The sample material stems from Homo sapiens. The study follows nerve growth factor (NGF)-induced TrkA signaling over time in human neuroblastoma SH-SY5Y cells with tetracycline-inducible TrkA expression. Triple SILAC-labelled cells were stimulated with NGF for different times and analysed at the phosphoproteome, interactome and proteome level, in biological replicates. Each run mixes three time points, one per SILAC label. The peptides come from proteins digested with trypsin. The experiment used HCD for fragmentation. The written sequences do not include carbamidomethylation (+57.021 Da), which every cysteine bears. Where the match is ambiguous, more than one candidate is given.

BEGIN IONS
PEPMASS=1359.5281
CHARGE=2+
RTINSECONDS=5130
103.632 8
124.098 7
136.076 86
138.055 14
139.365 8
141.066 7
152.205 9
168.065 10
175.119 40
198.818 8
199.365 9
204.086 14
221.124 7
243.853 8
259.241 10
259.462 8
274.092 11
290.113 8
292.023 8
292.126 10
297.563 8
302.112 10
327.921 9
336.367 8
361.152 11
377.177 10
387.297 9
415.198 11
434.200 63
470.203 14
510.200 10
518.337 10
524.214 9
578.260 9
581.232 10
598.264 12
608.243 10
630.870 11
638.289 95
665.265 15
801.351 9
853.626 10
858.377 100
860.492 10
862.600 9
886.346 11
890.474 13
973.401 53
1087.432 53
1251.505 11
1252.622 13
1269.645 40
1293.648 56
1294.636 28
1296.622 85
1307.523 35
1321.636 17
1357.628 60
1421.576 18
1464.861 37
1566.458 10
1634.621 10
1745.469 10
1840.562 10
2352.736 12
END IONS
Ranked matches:
#1 GAYGGGYGGYDDYNGYNDGYGFGSDR at M+1 | strong
PTMs: none | Bond coverage: 11 of 25 | Precursor neutral mass: 2717.042 Da (M+1 peak)
Fragment matches:
imm Y	136.076
y1	175.119
b3	292.126
y3	377.177
y4	434.200
b7-H2O	608.243
y6	638.289
b8-H2O	665.265
y7	801.351
y8	858.377
y9	973.401
y10	1087.432
y12	1307.523
y13	1421.576